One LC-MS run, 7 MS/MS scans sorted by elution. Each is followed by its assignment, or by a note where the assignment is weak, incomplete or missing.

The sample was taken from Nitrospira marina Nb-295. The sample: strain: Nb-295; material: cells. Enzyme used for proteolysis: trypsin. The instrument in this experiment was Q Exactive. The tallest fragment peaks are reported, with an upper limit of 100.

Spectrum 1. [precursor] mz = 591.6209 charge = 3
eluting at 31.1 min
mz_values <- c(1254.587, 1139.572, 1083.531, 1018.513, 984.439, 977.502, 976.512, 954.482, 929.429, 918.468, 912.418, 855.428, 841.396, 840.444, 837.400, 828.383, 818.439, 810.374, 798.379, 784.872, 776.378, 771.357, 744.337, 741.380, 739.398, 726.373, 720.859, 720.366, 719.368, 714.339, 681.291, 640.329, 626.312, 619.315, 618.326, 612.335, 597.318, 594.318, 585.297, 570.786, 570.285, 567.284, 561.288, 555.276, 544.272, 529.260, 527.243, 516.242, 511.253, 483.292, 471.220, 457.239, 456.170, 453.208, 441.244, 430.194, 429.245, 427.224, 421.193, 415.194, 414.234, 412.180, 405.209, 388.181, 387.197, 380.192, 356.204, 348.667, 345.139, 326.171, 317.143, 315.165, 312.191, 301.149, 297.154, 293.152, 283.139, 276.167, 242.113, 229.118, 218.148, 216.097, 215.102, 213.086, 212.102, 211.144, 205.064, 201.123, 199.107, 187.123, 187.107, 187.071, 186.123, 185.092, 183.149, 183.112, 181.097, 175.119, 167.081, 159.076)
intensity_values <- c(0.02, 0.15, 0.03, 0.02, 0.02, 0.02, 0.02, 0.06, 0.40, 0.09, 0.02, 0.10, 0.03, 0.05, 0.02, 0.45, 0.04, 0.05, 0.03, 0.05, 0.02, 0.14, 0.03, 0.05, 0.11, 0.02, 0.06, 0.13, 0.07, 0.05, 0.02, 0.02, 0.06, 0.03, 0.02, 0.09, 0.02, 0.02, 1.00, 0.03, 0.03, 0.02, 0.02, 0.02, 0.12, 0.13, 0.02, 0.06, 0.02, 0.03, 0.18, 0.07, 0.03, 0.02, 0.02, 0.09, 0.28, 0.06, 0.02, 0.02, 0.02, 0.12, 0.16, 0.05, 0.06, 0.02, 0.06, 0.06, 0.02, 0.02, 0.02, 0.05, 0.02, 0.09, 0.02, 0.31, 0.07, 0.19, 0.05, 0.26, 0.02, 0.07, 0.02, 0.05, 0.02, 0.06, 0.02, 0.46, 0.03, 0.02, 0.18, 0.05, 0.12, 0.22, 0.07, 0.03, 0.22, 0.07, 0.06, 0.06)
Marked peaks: y1 +R 175.12, y2 +T 276.17, y3 +E 405.21, y15(2+) 837.40, b2 +VE 229.12, b4 +GK 414.23, b5 +D 529.26, b6 +P 626.31, b7 +L 739.40, b8 +T 840.44, b10 +GG 954.48, y3-H2O 387.20, y3-NH3 388.18, y15-H2O(2+) 828.38, b4-NH3(2+) 199.11, b5-H2O 511.25, a2 201.12, int. TGG 216.10, int. EGK-H2O 297.15, int. GKD 301.15, int. PLT 312.19, int. EGK 315.17, int. DPL 326.17, int. EGKD 430.19
Best candidate: VEGKDPLTGGE[Carbamidomethyl]PMETR [low, 40%]; VEGKDPLTGGEPM[Carbamidomethyl]ETR [very low, 25%]
The site of the modification is ambiguous.

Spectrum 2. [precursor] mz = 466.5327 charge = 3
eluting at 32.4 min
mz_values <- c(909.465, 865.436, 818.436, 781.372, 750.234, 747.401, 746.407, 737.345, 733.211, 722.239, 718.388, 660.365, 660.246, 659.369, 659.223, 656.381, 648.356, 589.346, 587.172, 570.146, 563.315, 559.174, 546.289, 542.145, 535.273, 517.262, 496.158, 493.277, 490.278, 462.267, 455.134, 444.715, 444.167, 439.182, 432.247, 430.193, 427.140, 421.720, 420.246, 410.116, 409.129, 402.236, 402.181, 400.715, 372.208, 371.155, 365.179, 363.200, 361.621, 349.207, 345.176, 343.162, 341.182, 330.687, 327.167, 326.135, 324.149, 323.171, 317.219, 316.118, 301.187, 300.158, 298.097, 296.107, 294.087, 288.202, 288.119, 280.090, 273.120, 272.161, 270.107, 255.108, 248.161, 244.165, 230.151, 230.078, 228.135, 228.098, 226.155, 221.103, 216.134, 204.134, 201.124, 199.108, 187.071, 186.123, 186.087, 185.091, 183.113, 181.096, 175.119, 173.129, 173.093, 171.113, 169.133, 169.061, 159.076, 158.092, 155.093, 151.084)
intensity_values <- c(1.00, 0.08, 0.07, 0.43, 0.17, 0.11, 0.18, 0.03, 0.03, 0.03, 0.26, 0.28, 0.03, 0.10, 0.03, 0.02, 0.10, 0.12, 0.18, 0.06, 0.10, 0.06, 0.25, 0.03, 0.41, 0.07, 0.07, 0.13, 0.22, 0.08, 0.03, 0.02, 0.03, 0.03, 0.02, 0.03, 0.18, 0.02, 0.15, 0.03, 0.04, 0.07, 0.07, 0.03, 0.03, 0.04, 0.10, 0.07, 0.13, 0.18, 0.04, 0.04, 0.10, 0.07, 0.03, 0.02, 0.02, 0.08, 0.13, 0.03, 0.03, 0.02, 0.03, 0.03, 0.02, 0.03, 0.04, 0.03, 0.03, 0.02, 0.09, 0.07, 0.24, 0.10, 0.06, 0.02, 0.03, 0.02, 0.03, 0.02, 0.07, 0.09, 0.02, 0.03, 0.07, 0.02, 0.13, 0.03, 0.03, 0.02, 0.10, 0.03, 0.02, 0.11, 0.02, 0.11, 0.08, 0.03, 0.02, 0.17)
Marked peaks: nothing assigned
Best candidate: unknown

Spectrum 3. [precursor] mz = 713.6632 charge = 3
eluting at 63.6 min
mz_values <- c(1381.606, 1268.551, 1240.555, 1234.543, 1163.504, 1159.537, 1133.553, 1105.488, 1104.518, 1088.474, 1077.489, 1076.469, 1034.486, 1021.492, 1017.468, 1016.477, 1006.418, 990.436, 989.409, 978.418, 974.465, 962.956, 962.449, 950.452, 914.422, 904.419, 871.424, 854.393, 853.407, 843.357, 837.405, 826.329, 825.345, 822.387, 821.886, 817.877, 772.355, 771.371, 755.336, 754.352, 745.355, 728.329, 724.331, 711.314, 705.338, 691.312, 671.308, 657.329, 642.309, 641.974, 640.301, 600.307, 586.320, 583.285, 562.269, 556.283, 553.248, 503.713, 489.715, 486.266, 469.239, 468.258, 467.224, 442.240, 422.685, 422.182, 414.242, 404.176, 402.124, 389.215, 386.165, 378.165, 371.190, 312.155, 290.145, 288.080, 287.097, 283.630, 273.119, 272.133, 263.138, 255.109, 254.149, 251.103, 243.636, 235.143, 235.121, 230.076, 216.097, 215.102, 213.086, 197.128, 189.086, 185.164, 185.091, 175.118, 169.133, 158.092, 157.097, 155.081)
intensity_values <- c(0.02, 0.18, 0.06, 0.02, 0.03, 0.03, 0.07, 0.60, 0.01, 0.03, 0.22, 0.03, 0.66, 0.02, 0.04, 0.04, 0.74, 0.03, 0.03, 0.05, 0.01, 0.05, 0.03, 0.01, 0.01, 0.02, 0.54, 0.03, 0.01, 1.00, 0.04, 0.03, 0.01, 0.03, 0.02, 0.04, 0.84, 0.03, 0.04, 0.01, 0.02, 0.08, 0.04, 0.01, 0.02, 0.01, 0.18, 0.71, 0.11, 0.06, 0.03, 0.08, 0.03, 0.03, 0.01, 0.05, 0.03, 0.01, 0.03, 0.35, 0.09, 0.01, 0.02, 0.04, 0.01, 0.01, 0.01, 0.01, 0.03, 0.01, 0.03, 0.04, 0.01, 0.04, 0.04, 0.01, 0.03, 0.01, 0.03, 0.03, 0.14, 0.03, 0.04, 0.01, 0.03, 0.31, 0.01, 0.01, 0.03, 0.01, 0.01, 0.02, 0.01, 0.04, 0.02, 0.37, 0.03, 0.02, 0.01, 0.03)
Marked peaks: y1 +R 175.12, y2 +D 290.15, y3 +V 389.22, y4 +P 486.27, y4(2+) 243.64, y5 +N 600.31, y6 +G 657.33, y7 +D 772.36, y8 +V 871.42, y9 +Y 1034.49, y10 +V 1133.55, b2 +DR 272.13, b4 +GI 442.24, b5 +N 556.28, b6 +D 671.31, b7 +G 728.33, b8 +D 843.36, b8(2+) 422.18, b9 +Y 1006.42, b9(2+) 503.71, b10 +V 1105.49, b10(2+) 553.25, b11 +Y 1268.55, y1-NH3 158.09, y2-NH3 273.12, y4-H2O 468.26, y4-NH3 469.24, y4-NH3(2+) 235.12, y5-NH3 583.29, y6-NH3 640.30, y7-H2O 754.35, y7-NH3 755.34, y7-NH3(2+) 378.17, y8-H2O 853.41, y8-NH3 854.39, y9-H2O 1016.48, y9-NH3 1017.47, b2-NH3 255.11, b8-H2O 825.35, b8-NH3 826.33, a4 414.24, a9 978.42, a10 1077.49, a11 1240.56, int. PV-CO 169.13, int. PV 197.13, int. VD 215.10, int. ND 230.08, int. YV-CO 235.14, int. YV 263.14, int. NDG 287.10, int. DGD 288.08, int. PVD 312.16, int. VDGN 386.17, int. NDGD 402.12, b8(2+) M+1 422.69
Best candidate: DRGINDGDYVYVDGNPVDR [very high, 99%]
Explained intensity: 87% | Backbone bonds with an ion: 16 of 18

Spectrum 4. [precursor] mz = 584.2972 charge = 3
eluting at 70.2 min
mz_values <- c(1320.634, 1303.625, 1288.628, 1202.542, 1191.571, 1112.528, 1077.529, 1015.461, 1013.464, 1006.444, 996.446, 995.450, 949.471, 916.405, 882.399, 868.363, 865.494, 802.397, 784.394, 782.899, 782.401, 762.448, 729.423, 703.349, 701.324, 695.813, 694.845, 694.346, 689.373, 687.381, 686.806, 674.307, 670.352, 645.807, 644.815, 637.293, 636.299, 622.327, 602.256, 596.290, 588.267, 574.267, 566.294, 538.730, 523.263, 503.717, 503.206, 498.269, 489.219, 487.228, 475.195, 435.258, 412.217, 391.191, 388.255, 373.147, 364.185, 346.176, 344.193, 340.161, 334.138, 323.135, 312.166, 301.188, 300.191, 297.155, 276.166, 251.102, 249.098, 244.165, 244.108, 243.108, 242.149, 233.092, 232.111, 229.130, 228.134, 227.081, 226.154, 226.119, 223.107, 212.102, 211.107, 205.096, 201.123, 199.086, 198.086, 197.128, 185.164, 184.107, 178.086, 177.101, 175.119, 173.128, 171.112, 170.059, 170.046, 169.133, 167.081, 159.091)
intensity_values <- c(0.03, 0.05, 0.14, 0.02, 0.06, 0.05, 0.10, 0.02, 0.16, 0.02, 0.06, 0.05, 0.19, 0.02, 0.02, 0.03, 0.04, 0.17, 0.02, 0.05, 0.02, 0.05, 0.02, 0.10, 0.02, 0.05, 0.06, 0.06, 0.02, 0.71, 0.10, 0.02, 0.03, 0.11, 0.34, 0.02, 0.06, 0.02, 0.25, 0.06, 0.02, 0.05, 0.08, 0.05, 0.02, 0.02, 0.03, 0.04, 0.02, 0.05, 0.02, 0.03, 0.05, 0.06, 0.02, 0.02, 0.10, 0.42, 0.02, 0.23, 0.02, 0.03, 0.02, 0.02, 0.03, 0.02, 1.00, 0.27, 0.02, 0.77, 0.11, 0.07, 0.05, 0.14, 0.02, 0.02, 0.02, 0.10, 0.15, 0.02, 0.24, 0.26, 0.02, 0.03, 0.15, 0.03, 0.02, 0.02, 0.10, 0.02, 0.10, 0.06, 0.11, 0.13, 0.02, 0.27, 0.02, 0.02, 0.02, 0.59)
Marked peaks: y2 +PK 244.17, y8 865.49, y14(2+) 782.40, b2 +WG 244.11, b14(2+) 802.40, y2-H2O 226.15, b12-NH3(2+) 695.81, immonium W 159.09, y14(2+) M+1 782.90
Best candidate: WGFEIDHHAVNTVPK isolated at M+1 [very low, 30%]

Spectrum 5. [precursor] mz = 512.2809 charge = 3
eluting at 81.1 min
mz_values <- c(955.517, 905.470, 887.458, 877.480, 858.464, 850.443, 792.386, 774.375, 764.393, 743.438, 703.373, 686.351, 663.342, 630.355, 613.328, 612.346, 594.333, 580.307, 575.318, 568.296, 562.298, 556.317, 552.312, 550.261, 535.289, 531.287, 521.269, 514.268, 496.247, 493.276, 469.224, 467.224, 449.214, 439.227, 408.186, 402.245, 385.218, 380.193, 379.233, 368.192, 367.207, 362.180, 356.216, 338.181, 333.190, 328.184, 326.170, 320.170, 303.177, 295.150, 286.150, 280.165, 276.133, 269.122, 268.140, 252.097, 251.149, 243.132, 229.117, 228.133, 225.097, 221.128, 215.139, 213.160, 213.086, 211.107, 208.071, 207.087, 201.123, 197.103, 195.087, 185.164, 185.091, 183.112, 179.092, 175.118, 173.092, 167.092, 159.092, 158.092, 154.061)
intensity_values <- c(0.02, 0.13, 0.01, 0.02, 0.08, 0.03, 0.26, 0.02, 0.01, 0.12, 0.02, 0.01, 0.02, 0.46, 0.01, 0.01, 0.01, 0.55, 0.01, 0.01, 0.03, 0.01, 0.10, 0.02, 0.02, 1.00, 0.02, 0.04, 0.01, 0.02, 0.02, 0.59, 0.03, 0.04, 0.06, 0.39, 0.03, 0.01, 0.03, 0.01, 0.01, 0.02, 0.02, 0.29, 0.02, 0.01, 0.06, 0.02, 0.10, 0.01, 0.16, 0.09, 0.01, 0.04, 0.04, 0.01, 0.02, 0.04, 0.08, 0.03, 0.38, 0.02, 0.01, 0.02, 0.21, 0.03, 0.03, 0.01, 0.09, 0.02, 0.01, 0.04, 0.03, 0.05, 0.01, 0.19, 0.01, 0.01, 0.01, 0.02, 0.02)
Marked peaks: nothing assigned
Best candidate: none found

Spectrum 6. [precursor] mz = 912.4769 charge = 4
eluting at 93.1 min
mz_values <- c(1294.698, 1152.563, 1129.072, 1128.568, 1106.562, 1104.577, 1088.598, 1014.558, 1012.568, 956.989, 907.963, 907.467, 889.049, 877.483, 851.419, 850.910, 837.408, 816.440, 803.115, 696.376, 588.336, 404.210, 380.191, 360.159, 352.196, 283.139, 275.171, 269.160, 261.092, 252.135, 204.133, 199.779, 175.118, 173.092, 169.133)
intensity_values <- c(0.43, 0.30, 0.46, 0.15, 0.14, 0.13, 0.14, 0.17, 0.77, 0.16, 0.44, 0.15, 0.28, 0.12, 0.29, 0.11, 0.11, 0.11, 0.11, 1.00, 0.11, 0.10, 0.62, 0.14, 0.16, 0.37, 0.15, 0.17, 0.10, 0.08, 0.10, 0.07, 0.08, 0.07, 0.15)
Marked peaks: nothing assigned
Best candidate: unknown

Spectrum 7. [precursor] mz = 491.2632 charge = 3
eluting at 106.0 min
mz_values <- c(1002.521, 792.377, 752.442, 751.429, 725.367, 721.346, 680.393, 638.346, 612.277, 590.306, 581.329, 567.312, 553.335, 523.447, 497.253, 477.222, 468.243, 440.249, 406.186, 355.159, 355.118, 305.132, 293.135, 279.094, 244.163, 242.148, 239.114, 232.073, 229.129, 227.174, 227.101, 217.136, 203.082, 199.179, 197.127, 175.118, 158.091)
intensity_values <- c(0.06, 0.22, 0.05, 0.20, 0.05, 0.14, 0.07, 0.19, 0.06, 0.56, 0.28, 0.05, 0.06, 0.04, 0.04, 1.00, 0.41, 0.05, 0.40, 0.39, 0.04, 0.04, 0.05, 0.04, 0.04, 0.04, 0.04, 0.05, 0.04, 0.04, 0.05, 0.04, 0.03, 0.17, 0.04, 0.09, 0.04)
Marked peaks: y1 +R 175.12, y3 +C[Carbamidomethyl]A 406.19, y4 +A 477.22, y4(2+) 239.11, y5 +L 590.31, y6 +M 721.35, y7 +A 792.38, b5 581.33, b6 +V 680.39, b7 +A 751.43, y1-NH3 158.09, y2-NH3 229.13, a5 553.34, int. AM 203.08, int. AC[Carbamidomethyl] 232.07, int. PE[Methyl]QV 468.24, int. PE[Methyl]QVV 567.31, int. PE[Methyl]QVVA 638.35
Best candidate: IPE[Methyl]QVVAMLAC[Carbamidomethyl]AR [low, 40%]